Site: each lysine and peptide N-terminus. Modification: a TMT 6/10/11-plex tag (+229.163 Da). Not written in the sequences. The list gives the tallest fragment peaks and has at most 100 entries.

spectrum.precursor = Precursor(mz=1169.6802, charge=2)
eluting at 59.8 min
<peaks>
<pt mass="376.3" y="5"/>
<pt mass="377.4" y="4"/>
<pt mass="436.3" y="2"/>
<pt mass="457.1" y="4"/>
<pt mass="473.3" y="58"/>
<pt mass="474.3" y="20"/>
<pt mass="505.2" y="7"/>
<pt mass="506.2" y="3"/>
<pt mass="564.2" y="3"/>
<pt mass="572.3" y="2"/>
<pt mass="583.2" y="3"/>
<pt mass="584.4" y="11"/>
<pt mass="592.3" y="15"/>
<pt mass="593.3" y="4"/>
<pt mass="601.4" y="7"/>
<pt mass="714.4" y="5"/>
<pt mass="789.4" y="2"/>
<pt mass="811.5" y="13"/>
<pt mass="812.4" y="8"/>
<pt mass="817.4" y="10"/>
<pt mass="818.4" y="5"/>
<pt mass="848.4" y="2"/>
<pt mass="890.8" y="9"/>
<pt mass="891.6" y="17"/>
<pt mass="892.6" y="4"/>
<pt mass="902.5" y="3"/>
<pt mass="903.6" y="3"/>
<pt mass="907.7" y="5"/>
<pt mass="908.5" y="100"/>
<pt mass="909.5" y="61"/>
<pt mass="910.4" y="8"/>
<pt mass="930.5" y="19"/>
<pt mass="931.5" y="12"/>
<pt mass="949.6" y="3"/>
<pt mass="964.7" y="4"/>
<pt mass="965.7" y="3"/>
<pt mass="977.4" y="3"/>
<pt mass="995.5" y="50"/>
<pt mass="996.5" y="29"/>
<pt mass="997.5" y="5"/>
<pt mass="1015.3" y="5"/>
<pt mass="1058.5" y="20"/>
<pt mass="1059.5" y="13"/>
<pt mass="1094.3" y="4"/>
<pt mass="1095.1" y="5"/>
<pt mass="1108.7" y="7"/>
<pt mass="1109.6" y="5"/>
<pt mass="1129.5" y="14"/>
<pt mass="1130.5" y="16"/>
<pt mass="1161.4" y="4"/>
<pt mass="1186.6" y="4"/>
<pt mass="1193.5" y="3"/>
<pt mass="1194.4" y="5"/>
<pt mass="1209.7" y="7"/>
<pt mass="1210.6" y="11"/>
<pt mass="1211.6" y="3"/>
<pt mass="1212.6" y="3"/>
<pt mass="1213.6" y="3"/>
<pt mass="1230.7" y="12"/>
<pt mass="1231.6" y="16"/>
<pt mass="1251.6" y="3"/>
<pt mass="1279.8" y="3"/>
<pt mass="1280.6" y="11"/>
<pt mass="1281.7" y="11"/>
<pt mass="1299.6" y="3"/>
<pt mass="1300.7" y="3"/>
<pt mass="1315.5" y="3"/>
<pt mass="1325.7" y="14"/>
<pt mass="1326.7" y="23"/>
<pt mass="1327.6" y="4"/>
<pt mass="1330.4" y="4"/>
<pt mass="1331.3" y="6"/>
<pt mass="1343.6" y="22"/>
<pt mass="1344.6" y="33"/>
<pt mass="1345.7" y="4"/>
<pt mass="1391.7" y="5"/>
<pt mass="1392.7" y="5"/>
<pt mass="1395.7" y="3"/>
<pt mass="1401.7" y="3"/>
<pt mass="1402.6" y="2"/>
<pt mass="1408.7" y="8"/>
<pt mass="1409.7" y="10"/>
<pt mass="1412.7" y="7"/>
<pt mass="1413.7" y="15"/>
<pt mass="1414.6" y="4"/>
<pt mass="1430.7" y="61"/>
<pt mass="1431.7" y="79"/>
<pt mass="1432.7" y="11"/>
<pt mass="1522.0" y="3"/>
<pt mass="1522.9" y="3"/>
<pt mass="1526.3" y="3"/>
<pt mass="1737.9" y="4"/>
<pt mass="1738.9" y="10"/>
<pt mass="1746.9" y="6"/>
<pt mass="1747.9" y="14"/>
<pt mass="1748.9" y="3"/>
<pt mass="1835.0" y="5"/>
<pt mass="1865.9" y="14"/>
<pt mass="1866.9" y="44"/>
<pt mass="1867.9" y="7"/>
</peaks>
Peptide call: FQSPQIQATISPPLQPK (0.99)
Elemental formula: C102[13C]8H178N24[15N]2O29
Calculated mass: 2337.3462 Da
Matched intensity: 65%
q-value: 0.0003
Protein: ATP-dependent RNA helicase DHX29 (DHX29, Q7Z478)
Taxon: Homo sapiens
Precursor neutral mass: 2337.346 Da
Residues whose order the peaks leave open: F1-Q2, P4-Q5
Labelled peaks:
* 376.3 = y1
* 473.3 = y2
* 474.3 = y2 isotope
* 505.2 = b2
* 506.2 = b2 isotope
* 564.2 = a3
* 583.2 = y3-H2O
* 584.4 = y3-NH3
* 592.3 = b3
* 593.3 = b3 isotope
* 601.4 = y3
* 714.4 = y4
* 789.4 = a5
* 811.5 = y5
* 812.4 = y5 isotope
* 817.4 = b5
* 818.4 = b5 isotope
* 902.5 = a6
* 908.5 = y6
* 909.5 = y6 isotope
* 930.5 = b6
* 931.5 = b6 isotope
* 977.4 = y7-H2O
* 995.5 = y7
* 996.5 = y7 isotope
* 1058.5 = b7
* 1059.5 = b7 isotope
* 1108.7 = y8
* 1109.6 = y8 isotope
* 1129.5 = b8
* 1209.7 = y9
* 1212.6 = b9-H2O
* 1213.6 = b9-NH3
* 1230.7 = b9
* 1280.6 = y10
* 1281.7 = y10 isotope
* 1325.7 = b10-H2O
* 1326.7 = b10-NH3
* 1327.6 = b10-NH3 isotope
* 1343.6 = b10
* 1391.7 = y11-NH3
* 1392.7 = y11-NH3 isotope
* 1408.7 = y11
* 1412.7 = b11-H2O
* 1413.7 = b11-NH3
* 1414.6 = b11-NH3 isotope
* 1430.7 = b11
* 1522.0 = y12
* 1522.9 = y12 isotope
* 1737.9 = b14
* 1746.9 = y14
* 1865.9 = b15

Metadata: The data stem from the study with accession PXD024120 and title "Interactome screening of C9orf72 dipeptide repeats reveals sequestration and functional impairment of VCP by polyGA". The sample under study is from Homo sapiens. Experimental condition: strain: HEK293T; material: cells; extract: streptavidin pull-down of biotinylated proteins; mixed conditions: BioID2 alone, BioID2-polyGP, -polyGA, -polyPA, -polyGR, -polyPR, pools. Protein digestion was performed with trypsin. The instrument was Orbitrap Fusion Lumos, and the fragmentation method was CID. Fragment m/z values are accurate only to about 0.5.